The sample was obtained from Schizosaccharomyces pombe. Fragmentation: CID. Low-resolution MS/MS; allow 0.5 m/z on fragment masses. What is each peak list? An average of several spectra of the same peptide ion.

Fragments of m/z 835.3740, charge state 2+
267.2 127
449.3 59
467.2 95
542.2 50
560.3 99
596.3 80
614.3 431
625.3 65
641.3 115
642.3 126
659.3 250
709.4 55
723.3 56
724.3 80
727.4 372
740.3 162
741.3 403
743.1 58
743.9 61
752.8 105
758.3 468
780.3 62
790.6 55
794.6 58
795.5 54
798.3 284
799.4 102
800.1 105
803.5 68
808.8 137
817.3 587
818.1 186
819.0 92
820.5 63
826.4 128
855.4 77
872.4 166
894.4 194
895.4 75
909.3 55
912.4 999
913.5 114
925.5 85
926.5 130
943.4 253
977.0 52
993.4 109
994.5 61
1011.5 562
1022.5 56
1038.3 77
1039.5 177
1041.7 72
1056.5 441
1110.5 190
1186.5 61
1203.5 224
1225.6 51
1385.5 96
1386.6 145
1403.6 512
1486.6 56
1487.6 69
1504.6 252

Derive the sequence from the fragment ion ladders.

The precursor, m/z 835.3740 with charge state 2+, has neutral mass 1668.733 Da.

From the C-terminus, the y series, with water plus one proton (19.018) as its origin:
y2 267.2: +248.2 = possibly F + T, or M(+15.99) + T
y4 467.2: +200.0 = possibly A + E, or C + P, or L/I + S, or T + V
y5 614.3: +147.1 = a gap consistent with F, or M(+15.99)
y6 727.4: +113.1 = L/I
y7 798.3: +70.9 = A
y8 912.4: +114.1 = N
y9 1011.5: +99.1 = V
y10 1110.5: +99.0 = V
y11 1225.6: +115.1 = D
Taking the last y ion from MH+ leaves 444.1 = a gap (residues unknown)

b fragments, read from the N-terminus, starting with one proton (1.007):
b(n) 560.3: +559.3 = a gap (residues unknown)
b(n) 659.3: +99.0 = V
b(n) 758.3: +99.0 = V
b(n) 872.4: +114.1 = N
b(n) 943.4: +71.0 = A
b(n) 1056.5: +113.1 = L/I
b(n) 1203.5: +147.0 = a gap consistent with F, or M(+15.99)
b(n) 1403.6: +200.1 = possibly A + E, or C + P, or L/I + S, or T + V
b(n) 1504.6: +101.0 = T
From the last b ion up to MH+ less water: 147.1 = a gap consistent with F, or M(+15.99)

What the steps support is [444.1]DVVNAL[147.0][200.1]T[147.1]; they leave the rest open. L is written for L/I.

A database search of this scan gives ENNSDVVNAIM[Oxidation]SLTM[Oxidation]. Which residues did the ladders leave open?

ENNS weighs 444.160, for the gap of 444.1.
M[Oxidation] weighs 147.035, for the gap of 147.0.
SL weighs 200.116, for the gap of 200.1.
M[Oxidation] weighs 147.035, for the gap of 147.1.
The peptide's calculated mass is 1668.733 Da.

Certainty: almost certain, 99%
What each peak is: y2 at 267.2, y4-H2O at 449.3, y4 at 467.2, b5-H2O at 542.2, b5 at 560.3, y5-H2O at 596.3, y5 at 614.3, b6-H2O at 641.3, b6-NH3 at 642.3, b6 at 659.3, y6-H2O at 709.4, y6 at 727.4, b7-H2O at 740.3, b7-NH3 at 741.3, b7 at 758.3, y7-H2O at 780.3, y7 at 798.3, y7 M+1 at 799.4, precursor-H2O(2+) at 826.4, b8-NH3 at 855.4, b8 at 872.4, y8-H2O at 894.4, y8 at 912.4, y8 M+1 at 913.5, b9 at 943.4, y9-H2O at 993.4, y9 at 1011.5, b10-NH3 at 1039.5, b10 at 1056.5, y10 at 1110.5, b11-NH3 at 1186.5, b11 at 1203.5, y11 at 1225.6, b13-NH3 at 1386.6, b13 at 1403.6, b14-H2O at 1486.6, b14-NH3 at 1487.6, b14 at 1504.6